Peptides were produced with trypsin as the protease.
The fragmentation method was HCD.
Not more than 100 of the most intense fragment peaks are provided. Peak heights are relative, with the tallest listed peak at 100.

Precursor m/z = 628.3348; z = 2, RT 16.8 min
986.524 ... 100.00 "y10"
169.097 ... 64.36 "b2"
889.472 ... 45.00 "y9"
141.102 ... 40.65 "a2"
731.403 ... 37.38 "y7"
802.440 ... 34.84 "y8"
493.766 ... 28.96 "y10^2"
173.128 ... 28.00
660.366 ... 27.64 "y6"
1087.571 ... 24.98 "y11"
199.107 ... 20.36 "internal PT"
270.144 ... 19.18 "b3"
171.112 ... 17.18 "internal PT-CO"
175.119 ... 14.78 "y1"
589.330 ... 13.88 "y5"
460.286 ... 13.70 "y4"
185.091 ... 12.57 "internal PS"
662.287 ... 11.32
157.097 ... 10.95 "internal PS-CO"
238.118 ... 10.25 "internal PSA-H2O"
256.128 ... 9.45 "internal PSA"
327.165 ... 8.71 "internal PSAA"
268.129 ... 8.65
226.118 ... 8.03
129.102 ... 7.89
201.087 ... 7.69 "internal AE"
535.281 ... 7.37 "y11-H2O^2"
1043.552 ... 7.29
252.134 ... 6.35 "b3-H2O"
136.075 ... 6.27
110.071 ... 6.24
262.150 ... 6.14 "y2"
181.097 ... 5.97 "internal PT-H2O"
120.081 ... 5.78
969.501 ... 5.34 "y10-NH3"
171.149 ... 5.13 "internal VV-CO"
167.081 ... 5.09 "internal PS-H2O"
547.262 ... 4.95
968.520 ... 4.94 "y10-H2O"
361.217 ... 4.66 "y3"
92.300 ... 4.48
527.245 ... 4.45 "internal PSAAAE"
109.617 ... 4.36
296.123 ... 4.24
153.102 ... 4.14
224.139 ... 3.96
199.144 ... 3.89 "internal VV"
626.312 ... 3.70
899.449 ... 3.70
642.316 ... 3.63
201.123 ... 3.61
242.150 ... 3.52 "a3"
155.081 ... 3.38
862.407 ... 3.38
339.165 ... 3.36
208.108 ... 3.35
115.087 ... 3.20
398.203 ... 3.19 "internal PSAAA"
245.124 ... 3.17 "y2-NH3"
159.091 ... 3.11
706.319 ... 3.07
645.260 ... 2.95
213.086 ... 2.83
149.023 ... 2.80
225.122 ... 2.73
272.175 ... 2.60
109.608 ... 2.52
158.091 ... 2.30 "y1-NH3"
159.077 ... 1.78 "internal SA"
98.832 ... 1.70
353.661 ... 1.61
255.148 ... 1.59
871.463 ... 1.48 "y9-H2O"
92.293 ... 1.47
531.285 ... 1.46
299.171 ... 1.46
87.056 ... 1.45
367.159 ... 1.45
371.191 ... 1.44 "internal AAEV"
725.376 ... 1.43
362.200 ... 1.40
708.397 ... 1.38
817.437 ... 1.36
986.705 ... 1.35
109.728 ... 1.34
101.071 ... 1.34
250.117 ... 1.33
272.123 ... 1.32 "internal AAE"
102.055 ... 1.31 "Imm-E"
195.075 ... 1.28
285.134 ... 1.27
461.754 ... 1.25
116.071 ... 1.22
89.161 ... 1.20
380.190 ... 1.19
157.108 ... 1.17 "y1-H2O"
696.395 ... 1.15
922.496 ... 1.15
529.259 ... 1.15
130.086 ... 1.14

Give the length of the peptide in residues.
The peptide is 13 residues long.

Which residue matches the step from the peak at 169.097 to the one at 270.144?
Observed 101.047, residue mass 101.048, matched to threonine (T).

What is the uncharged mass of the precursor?
1254.655 Da, from (m/z − 1.00728) × 2.

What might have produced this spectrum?
APTPSAAAEVVSR
Confidence in the match: almost certain, 99%

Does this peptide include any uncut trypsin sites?
The peptide contains none.

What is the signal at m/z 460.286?
The annotation at m/z 460.286 is y4, which stands for the last 4 residues (VVSR), charge 1+.

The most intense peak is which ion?
mz=986.524; ion=y10; description=the last 10 residues (PSAAAEVVSR), charge 1+

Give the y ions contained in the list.
y1, y2, y3, y4, y5, y6, y7, y8, y9, y10 and y11.